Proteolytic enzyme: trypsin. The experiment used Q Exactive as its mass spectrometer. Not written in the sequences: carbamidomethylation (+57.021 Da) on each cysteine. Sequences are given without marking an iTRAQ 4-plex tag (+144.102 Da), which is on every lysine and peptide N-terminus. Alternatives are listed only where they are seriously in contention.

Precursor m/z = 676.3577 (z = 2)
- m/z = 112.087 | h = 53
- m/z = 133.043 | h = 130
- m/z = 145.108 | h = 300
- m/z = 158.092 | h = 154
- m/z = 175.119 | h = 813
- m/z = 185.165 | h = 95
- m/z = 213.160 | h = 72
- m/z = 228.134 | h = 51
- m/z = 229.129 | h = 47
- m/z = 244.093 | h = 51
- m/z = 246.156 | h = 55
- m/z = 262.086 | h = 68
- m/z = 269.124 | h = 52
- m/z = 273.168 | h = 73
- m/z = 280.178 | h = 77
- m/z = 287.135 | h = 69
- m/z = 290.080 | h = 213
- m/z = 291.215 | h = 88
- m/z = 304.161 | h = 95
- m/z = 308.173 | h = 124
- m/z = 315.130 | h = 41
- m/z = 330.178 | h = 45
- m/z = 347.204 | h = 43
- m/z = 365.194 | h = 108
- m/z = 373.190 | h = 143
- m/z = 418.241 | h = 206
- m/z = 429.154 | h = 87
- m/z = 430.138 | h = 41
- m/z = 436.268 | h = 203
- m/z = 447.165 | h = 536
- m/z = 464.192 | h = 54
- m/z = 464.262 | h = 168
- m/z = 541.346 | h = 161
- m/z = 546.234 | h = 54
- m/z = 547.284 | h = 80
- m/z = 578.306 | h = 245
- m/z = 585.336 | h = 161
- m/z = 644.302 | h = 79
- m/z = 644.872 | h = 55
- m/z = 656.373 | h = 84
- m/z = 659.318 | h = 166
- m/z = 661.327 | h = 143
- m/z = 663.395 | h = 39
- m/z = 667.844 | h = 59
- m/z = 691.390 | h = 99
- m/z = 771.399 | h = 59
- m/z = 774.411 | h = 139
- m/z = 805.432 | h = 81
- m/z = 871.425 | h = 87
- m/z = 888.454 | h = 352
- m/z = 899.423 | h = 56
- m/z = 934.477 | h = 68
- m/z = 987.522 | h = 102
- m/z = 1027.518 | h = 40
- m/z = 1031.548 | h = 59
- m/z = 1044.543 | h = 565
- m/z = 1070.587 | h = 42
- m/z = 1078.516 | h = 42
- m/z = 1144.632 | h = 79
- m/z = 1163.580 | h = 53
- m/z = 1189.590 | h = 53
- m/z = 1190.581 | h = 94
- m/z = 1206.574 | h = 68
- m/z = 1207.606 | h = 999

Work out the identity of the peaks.
175.12 = y1, 1044.54 = y10, 888.45 = y8, 145.11 = cleaved tag, 578.31 = b4, 418.24 = y4, 436.27 = a3, 464.26 = b3, 158.09 = y1-NH3, 661.33 = y6, 774.41 = y7, 308.17 = b1, 365.19 = b2, 987.52 = y9, 691.39 = b5, 871.43 = y8-NH3, 805.43 = b6, 547.28 = y5, 644.30 = y6-NH3, 280.18 = a1, 934.48 = b7, 667.84 = precursor-NH3++, 246.16 = y2, 112.09 = R-NH3 immonium, 228.13 = int(NL), 244.09 = int(NE), 229.13 = y2-NH3, 330.18 = y3-NH3, 347.20 = y3, 315.13 = int(NEA), 1027.52 = y10-NH3, 663.40 = a5

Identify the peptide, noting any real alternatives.
1) YGVNLNEATAR, probability 99%

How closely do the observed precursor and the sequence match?
The theoretical m/z is 676.3580, which gives an error of -0.4 ppm.

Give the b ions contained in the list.
b1, b2, b3, b4, b5, b6 and b7.

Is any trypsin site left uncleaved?
None present.